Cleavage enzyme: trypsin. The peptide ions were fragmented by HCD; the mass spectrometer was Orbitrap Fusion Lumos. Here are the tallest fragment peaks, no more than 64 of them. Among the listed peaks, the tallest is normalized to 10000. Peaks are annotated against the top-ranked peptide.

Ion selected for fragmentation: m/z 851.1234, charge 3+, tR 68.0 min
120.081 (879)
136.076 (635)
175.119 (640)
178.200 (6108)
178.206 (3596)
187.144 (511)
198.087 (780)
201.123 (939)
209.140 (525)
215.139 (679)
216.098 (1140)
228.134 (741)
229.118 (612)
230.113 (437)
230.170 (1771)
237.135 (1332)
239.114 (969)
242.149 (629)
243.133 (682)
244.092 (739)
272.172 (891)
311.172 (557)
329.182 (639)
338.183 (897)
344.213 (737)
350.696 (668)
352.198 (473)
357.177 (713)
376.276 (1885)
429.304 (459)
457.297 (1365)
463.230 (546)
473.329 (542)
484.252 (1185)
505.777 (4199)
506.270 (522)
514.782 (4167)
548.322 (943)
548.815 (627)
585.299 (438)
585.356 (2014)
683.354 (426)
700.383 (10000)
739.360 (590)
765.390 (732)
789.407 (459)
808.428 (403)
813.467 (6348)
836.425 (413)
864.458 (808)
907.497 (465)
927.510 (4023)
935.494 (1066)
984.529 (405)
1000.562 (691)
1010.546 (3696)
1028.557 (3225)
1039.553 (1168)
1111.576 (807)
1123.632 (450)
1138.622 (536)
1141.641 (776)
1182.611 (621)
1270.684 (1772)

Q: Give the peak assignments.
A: 484.25 [y4], 585.30 [y5 +T], 1111.58 [y10], 1182.61 [y11 +A], 344.21 [b1 +(tmt)-N], 457.30 [b2 +L], 585.36 [b3 +Q], 700.38 [b4 +D], 813.47 [b5 +I], 927.51 [b6 +N], 1028.56 [b7 +T], 1141.64 [b8 +L], 1270.68 [b9 +E], 230.11 [y2-H2O], 329.18 [y3-H2O], 808.43 [y7-H2O], 683.35 [b4-NH3], 1010.55 [b7-H2O], 1123.63 [b8-H2O], 429.30 [a2], 1000.56 [a7], 187.14 [internal-TL-CO], 198.09 [internal-NT-H2O], 201.12 [internal-DI-CO], 209.14 [internal-HV-CO], 215.14 [internal-TL], 216.10 [internal-NT], 228.13 [internal-IN], 229.12 [internal-DI], 237.14 [internal-HV], 239.11 [internal-TH], 242.15 [internal-LQ], 243.13 [internal-LE], 244.09 [internal-QD], 338.18 [internal-THV], 352.20 [internal-LTH], 357.18 [internal-LQD], 230.17 [whole tag]

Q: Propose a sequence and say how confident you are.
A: (tmt)-NLQDINTLEVAGDIQLTHVQT - 0.99

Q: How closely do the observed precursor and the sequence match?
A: A theoretical m/z of 851.1237 puts the error at -0.3 ppm.